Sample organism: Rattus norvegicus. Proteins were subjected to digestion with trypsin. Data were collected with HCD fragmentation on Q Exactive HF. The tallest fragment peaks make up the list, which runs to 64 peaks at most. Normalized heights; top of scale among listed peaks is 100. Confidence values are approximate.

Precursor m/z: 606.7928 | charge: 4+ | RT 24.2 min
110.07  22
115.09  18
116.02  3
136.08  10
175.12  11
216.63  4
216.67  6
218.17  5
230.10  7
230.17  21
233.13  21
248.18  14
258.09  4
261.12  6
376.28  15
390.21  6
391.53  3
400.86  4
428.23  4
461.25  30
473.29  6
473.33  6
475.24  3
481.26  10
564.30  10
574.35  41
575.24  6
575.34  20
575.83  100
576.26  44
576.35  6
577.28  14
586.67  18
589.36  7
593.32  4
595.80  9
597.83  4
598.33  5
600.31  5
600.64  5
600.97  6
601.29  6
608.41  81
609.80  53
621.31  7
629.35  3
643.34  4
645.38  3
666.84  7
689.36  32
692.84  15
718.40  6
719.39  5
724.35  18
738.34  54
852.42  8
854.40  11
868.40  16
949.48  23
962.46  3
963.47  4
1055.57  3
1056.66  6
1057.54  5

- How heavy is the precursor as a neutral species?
  Neutral mass: 2423.142 Da; formula: (m/z − 1.00728) × 4.

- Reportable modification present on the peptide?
  Yes, report a TMT 6/10/11-plex tag on the N-terminus, carbamidomethylation on C6, carbamidomethylation on C9 and carbamidomethylation on C11.

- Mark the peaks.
  y1+ at 175.12 | y3+ at 390.21 | y4+ at 461.25 | y6+ at 689.36 | y7+ at 852.42 | y8+ at 949.48 | y8++ at 475.24 | b3+ at 473.29 | b5+ at 645.38 | b7++ at 481.26 | b9++ at 609.80 | b11++ at 738.34 | b13++ at 868.40 | b9-NH3++ at 601.29 | Imm-Y at 136.08 | intact tag at 230.17

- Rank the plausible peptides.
  (+229.16)-ATATAC(+57.02)RPC(+57.02)PC(+57.02)PYIDASQR
Probability correct: 0.99
Not ruled out: n/a

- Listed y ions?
  y1, y3, y4, y6, y7 and y8.

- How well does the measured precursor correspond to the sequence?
  Error +3.0 ppm vs. calculated m/z 606.7910.

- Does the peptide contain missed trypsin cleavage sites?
  It has none.